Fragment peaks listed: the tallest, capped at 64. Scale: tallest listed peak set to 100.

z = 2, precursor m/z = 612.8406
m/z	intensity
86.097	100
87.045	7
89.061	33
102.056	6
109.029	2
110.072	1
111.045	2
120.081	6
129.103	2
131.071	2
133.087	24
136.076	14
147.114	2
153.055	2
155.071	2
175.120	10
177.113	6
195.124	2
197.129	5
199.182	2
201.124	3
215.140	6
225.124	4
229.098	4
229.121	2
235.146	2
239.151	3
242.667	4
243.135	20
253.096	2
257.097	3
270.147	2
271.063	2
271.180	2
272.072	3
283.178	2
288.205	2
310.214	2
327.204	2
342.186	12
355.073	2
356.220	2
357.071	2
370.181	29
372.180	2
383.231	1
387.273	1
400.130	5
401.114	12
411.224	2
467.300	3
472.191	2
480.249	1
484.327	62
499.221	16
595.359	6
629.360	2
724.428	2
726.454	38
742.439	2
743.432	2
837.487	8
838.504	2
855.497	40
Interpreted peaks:
- 175.120: y(1)
- 288.205: y(2)
- 387.273: y(3)
- 484.327: y(4)
- 726.454: y(6)
- 855.497: y(7)
- 257.097: b(2)
- 370.181: b(3)
- 499.221: b(4)
- 271.180: y(2)-17
- 467.300: y(4)-17
- 595.359: y(5)-18
- 837.487: y(7)-18
- 229.098: a(2)
- 342.186: a(3)
- 197.129: PV internal
- 215.140: IE-28 internal
- 225.124: IE-18 internal
- 243.135: IE internal
- 310.214: PVL internal
- 356.220: LIE internal
- 372.180: ELE internal
- 86.097: imm L/I
- 102.056: imm E
Putative IDs:
#1 C[Pyro-carbamidomethyl]LIELEPVLR - 75%
Precursor neutral mass: 1223.667 Da

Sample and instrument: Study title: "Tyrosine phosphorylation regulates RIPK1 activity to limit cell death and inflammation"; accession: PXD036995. Derived from Homo sapiens. The study asks how tyrosine phosphorylation of RIPK1 regulates TNF-induced cell death and inflammation. For the proteomics part, Flag-tagged human RIPK1 was overexpressed in HEK293T cells and immunoprecipitated to identify associated proteins, including candidate kinases, by LC-MS/MS of excised gel bands. Experimental condition: strain: HEK293T; material: cells; genotype: overexpression of Flag-tagged human RIPK1; treatment: anti-Flag pull-down of Flag-RIPK1; extract: anti-Flag immunoprecipitate, in-gel tryptic digest. Protein cleavage by trypsin. Instrument: Orbitrap Fusion (fragmentation by HCD).